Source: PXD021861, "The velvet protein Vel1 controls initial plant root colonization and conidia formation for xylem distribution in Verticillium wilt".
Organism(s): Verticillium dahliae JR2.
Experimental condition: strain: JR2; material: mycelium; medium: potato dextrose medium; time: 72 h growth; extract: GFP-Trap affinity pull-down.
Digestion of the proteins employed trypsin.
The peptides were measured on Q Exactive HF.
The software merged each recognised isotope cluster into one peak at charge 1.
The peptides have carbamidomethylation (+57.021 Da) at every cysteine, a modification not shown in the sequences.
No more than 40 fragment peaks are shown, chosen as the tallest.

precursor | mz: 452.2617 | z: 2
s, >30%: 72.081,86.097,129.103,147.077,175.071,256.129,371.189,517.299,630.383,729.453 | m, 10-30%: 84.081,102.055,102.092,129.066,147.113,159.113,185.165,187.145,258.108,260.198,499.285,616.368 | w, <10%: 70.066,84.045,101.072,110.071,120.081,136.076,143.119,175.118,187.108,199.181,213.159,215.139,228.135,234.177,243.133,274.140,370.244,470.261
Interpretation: SSVLEQIK
Est. probability: 98%
Molecular formula: C39H70N10O14; Precursor error: +1.7 ppm; Share of listed intensity explained: 81%; Cleavages seen: 5 of 7
Explained peaks: imm(V) = 72.081 | imm(E-H2O) = 84.045 | imm(K-NH3) = 84.081 | imm(L/I) = 86.097 | imm(Q) = 101.072 | imm(E) = 102.055 | y1-H2O = 129.103 | a2 = 147.077 | y1 = 147.113 | SV-CO internal = 159.113 | b2 = 175.071 | VL-CO internal = 185.165 | SV internal = 187.108 | VL internal = 213.159 | LE-CO internal = 215.139 | LE internal = 243.133 | b3-H2O = 256.129 | EQ internal = 258.108 | y2 = 260.198 | b3 = 274.140 | y3-H2O = 370.244 | VLEQ internal = 470.261 | y4-H2O = 499.285 | y4 = 517.299 | y5 = 630.383 | y6 = 729.453